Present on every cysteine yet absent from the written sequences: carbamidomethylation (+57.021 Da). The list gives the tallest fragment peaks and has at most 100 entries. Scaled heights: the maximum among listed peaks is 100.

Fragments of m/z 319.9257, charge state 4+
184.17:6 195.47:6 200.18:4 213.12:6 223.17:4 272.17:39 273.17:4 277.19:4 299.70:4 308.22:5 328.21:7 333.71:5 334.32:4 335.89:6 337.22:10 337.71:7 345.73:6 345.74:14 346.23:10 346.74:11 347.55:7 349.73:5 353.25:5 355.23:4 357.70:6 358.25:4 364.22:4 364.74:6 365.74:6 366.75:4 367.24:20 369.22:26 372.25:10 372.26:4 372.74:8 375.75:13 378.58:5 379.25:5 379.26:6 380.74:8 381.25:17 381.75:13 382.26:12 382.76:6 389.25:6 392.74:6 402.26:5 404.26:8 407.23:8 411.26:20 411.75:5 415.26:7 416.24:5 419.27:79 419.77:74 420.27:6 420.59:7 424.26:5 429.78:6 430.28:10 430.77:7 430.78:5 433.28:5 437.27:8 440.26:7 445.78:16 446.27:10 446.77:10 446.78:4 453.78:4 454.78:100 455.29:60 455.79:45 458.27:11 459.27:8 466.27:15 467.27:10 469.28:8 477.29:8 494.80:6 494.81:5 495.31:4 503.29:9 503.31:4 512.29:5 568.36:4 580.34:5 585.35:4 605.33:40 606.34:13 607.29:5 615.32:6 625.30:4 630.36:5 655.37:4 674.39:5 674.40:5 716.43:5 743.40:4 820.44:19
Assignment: RDPASKRSRGF 0.99
Mods: none | Precursor error: -4.6 ppm | Matched intensity: 27% | Bond coverage: 8 of 10 | Source protein: Heterogeneous nuclear ribonucleoproteins A2/B1 (HNRNPA2B1, P22626) | Taxon: Homo sapiens | Neutral mass: 1275.674 Da | Termini: one end was not made by the enzyme | Order not fixed by the main ion series: R1-D2, G10-F11
Explained peaks: 454.78 is y8²⁺, 419.27 is y7²⁺, 272.17 is b2, 369.22 is b3, 466.27 is y4, 375.75 is y6²⁺, 503.29 is y9²⁺, 440.26 is b4, 379.26 is y3, 655.37 is b6, 223.17 is y2

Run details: The specimen is from Homo sapiens. Conditions of this sample: material: neural retina; clinical group: healthy (no visual impairment). Proteolysis was carried out with chymotrypsin. Note that the instrument was timsTOF Pro 2. Fragment m/z values are accurate only to about 0.5.